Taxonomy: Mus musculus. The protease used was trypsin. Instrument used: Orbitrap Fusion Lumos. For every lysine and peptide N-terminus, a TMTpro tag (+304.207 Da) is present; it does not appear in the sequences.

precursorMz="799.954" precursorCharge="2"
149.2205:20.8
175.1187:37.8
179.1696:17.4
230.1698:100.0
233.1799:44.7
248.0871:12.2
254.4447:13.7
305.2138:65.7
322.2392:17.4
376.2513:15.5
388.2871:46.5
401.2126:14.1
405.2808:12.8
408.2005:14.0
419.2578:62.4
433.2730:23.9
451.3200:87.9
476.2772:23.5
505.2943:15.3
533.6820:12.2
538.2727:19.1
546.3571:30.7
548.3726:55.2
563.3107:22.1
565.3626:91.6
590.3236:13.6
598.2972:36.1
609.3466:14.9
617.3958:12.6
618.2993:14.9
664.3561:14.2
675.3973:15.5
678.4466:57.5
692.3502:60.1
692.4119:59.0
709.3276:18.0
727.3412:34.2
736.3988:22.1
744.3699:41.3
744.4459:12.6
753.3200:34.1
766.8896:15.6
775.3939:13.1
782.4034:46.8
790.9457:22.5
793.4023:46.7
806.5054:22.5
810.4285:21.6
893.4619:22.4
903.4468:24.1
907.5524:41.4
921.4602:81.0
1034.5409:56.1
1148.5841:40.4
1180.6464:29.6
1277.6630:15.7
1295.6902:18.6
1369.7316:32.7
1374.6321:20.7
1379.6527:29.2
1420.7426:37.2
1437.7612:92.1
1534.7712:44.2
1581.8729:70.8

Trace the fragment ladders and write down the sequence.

Precursor (2+) at m/z 799.954: neutral mass 1597.893 Da.

y series, C-terminal residue first, counted from water plus a proton (19.018):
y1 451.3200: +432.3022 = K(+304.21)
y2 565.3626: +114.0426 = N
y3 678.4466: +113.0840 = L/I
y4 806.5054: +128.0588 = Q
y5 907.5524: +101.0470 = T
y 1180.6464: +273.0940 = tentatively S + W, order unknown
Last y ion to MH+: 418.25 = N with the terminal +304.21

Stepping through the b ions from the N-terminus, beginning from a proton (1.007):
b1 419.2578: +418.2505 = N with the terminal +304.21
b2 476.2772: +57.0194 = G
b3 563.3107: +87.0335 = S
b4 692.3502: +129.0395 = E
b5 793.4023: +101.0521 = T
b6 921.4602: +128.0579 = Q
b7 1034.5409: +113.0807 = L/I
b8 1148.5841: +114.0432 = N
Remaining mass between the last b ion and MH+ - H2O: 432.31 = K(+304.21)

We match the spectrum to NGSETQLNK, calculated mass 1597.892 Da. The steps do not tell L from I, so the letters chosen there are not shown by the ladders.

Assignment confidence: 99%
What each peak is: 305.2138 -> whole tag; 419.2578 -> b1; 451.3200 -> y1; 476.2772 -> b2; 563.3107 -> b3; 565.3626 -> y2; 664.3561 -> a4; 678.4466 -> y3; 692.3502 -> b4; 775.3939 -> b5-H2O; 790.9457 -> parent-H2O^2; 793.4023 -> b5; 806.5054 -> y4; 893.4619 -> a6; 903.4468 -> b6-H2O; 907.5524 -> y5; 921.4602 -> b6; 1034.5409 -> b7; 1148.5841 -> b8; 1180.6464 -> y8